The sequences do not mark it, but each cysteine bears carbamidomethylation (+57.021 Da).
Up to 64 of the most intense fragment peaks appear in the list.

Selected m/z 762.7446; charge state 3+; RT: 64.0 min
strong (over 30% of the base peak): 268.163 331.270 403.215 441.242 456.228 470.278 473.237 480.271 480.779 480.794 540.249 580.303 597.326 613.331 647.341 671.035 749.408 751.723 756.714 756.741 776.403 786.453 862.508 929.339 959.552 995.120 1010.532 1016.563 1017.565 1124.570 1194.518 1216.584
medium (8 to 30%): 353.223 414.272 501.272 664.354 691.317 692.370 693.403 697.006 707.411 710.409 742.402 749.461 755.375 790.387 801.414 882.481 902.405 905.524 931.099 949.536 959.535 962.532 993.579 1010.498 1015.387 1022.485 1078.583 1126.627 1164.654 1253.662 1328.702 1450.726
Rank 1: EGNPILKEELFGPLGMVMIAK - 90%
Elemental formula: C104H172N24O29S2 | Calculated monoisotopic mass: 2285.2163 Da | Error: -1.9 ppm | Explained intensity: 21% | Bonds covered: 7 of 20 | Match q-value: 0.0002 | Observed mass: 2285.212 Da | Order not shown by the fragments: E1-N3, P4-E8, L10-F11, P13-L14, M16-K21
Fragment ions:
- 692.370: y6
- 749.408: y7
- 959.535: y9
- 480.271: y9 2+
- 1016.563: y10
- 993.579: y18 2+
- 441.242: b8 2+
- 1010.532: b9
- 664.354: b12 2+
- 1253.662: b11-NH3
- 756.741: prec-H2O 3+
- 710.409: PILKEE internal

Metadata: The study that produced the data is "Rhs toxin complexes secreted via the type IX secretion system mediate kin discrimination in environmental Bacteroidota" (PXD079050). Taxonomy: Chryseobacterium nematophagum. Conditions of this sample: material: culture supernatant (secreted proteins); genotype: wild type; time: overnight culture; extract: TCA precipitation. Proteolysis: trypsin. Instrument | timsTOF HT.